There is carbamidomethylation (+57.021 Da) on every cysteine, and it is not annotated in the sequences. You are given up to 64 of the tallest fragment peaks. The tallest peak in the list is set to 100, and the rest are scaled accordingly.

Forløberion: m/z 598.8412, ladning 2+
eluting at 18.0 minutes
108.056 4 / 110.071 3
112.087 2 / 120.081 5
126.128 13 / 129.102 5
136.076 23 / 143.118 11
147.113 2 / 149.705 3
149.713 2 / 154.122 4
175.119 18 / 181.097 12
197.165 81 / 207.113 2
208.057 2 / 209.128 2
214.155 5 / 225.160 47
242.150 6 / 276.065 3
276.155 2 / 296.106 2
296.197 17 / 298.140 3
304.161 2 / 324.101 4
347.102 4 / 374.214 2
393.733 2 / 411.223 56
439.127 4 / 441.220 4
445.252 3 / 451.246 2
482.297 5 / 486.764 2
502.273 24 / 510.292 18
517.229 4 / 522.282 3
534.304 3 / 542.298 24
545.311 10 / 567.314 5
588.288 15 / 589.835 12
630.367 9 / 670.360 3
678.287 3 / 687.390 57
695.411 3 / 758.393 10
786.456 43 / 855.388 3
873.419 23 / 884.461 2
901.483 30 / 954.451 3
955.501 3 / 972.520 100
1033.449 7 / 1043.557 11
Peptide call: [Gln->pyro-Glu]-QLVSQLKNQR, medium
Neutral mass: 1195.668 Da
Peak identities: 411.223 b4 | 786.456 y6 | 175.119 y1 | 296.197 a3 | 589.835 parent-H2O(2+) | 545.311 y4 | 393.733 y6(2+) | 112.087 Imm-R-NH3 | 207.113 b2-H2O

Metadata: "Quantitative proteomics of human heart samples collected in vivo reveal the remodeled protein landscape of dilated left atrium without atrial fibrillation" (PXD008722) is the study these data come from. Organism: Homo sapiens. Conditions of this sample: material: right atrium biopsy; clinical group: mitral valve regurgitation; fraction: 9. The digest was prepared with trypsin. These are HCD spectra acquired on Q Exactive.